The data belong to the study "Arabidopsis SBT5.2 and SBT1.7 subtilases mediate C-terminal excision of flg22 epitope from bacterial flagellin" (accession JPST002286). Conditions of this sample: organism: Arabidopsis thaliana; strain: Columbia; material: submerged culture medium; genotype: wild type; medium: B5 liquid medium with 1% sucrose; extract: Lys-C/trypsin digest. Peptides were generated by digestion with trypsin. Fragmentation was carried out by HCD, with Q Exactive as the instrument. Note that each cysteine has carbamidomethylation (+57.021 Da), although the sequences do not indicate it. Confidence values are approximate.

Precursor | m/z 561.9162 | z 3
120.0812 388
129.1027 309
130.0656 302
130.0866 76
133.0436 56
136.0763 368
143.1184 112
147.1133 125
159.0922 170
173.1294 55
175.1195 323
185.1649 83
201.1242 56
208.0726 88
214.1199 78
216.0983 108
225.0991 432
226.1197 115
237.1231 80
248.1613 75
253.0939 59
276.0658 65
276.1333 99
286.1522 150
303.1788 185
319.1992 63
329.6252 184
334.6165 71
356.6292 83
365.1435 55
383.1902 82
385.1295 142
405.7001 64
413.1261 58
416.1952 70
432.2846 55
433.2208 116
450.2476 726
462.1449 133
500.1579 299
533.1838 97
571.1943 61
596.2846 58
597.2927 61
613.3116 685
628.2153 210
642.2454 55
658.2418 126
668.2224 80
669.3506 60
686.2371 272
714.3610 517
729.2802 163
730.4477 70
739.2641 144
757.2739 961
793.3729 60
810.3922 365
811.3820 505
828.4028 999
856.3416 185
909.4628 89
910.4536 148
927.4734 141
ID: SHCDWAVNTYFQR, 0.99
Mods: only the fixed ones | Theoretical neutral mass: 1682.7260 Da | Error: +0.5 ppm | Intensity explained: 78% | Bond coverage: 11 of 12 | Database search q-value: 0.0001 | Precursor neutral mass: 1682.727 Da
Identified fragments: 828.4028 is y6+; 757.2739 is b6+; 450.2476 is y3+; 613.3116 is y4+; 714.3610 is y5+; 811.3820 is y6-NH3+; 225.0991 is b2+; 120.0812 is Imm-F; 136.0763 is Imm-Y; 810.3922 is y6-H2O+; 175.1195 is y1+; 500.1579 is b4+; 686.2371 is b5+; 856.3416 is b7+; 303.1788 is y2+; 159.0922 is Imm-W; 729.2802 is a6+; 286.1522 is y2-NH3+; 910.4536 is y7-NH3+; 739.2641 is b6-H2O+; 385.1295 is b3+; 927.4734 is y7+; 462.1449 is int. CDW; 658.2418 is a5+; 433.2208 is y3-NH3+; 216.0983 is int. NT; 276.1333 is int. FQ; 533.1838 is int. CDWA; 909.4628 is y7-H2O+; 668.2224 is b5-H2O+; 214.1199 is int. VN; 334.6165 is b5-H2O++; 276.0658 is int. CD; 405.7001 is y6-H2O++; 413.1261 is int. HCD; 596.2846 is y4-NH3+; 133.0436 is Imm-C(cam)